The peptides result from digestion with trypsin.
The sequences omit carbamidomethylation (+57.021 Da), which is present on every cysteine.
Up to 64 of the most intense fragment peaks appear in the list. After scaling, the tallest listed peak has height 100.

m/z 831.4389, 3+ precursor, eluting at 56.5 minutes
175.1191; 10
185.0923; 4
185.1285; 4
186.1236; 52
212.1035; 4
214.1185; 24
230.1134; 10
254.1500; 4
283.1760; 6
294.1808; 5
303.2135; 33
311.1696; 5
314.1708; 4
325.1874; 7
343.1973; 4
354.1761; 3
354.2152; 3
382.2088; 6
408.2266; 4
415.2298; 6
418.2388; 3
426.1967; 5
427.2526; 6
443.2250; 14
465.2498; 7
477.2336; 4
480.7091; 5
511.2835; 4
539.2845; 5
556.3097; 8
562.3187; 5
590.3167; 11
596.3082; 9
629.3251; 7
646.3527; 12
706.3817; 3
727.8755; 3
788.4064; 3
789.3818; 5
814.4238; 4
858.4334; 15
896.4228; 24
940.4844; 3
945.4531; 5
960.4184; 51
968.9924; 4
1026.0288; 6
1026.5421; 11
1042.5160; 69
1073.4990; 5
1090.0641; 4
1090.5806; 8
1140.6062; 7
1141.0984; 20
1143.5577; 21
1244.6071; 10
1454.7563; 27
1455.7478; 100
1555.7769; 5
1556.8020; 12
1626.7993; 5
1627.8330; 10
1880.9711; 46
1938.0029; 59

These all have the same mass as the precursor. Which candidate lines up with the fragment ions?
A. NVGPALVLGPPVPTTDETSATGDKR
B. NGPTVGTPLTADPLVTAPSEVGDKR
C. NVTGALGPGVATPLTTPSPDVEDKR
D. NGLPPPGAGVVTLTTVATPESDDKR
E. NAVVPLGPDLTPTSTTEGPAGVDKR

C. b and y ion matches: 4 for A, 3 for B, 17 for C, 4 for D and 3 for E.

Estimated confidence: 0.99
Assignments: 1042.5160: y9, 186.1236: a2, 303.2135: y2, 1454.7563: y13, 214.1185: b2, 1143.5577: y10, 858.4334: y7, 443.2250: b5, 646.3527: y5, 230.1134: internal-TGA, 175.1191: y1, 1244.6071: y11, 596.3082: b7-NH3, 556.3097: b6, 629.3251: y5-NH3, 325.1874: internal-LGPG, 415.2298: a5, 426.1967: b5-NH3, 311.1696: internal-GPGV, 539.2845: b6-NH3, 1555.7769: y14, 945.4531: y8, 254.1500: internal-PGV, 185.1285: internal-AL, 968.9924: y19^2, 185.0923: internal-PS, 343.1973: internal-TGAL, 212.1035: internal-GPG, 940.4844: y18^2, 418.2388: y3, 354.1761: b4-H2O, 727.8755: y13^2